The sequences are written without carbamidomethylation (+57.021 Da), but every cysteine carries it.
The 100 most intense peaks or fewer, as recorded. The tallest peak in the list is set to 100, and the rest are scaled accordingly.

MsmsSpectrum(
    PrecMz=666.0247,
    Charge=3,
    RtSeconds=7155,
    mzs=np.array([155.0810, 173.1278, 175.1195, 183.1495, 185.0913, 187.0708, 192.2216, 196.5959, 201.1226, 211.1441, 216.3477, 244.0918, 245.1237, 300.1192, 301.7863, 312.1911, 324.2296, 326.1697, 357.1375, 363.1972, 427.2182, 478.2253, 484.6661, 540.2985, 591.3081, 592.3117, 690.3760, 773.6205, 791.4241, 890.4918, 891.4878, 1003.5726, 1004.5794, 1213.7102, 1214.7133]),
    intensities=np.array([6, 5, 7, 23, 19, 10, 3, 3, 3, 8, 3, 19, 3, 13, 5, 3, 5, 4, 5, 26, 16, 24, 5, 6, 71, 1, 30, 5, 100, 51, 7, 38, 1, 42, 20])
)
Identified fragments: 175.1195 y1; 363.1972 y3; 478.2253 y4; 591.3081 y5; 690.3760 y6; 791.4241 y7; 890.4918 y8; 1003.5726 y9; 1213.7102 y11; 185.0913 b2; 300.1192 b3; 357.1375 b4; 245.1237 y2-NH3; 155.0810 GP internal; 173.1278 VT-CO internal; 183.1495 PI-CO internal; 187.0708 AD internal; 201.1226 VT internal; 211.1441 PI internal; 244.0918 ADG internal; 312.1911 PIT internal; 324.2296 PLL internal; 326.1697 DPL internal; 427.2182 PITD internal; 592.3117 y5 isotope; 891.4878 y8 isotope; 1004.5794 y9 isotope; 1214.7133 y11 isotope
Candidate: (+42.01)-AADGPITDPLLVTVLDTSR
ID confidence: confident, 99%
Theoretical neutral mass: 1995.0524 Da; Intensity explained: 95%; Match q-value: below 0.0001; Source protein: THOC5 protein (SMACR_02959, A0A8S8ZX93); Taxon: Sordaria macrospora; Residues the ladder does not order: A1-A2, P5-D8, P9-L10, T17-S18

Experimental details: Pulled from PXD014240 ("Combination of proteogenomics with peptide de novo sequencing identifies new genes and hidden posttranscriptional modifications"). The specimen is from Sordaria macrospora. Sample conditions: strain: R19027 (wild type); genotype: wild type; genome: PRJNA391581; material: mycelium; time: 7 days; medium: BMM liquid medium; method: trypsin digestion, pH 8. Digestion protease: trypsin.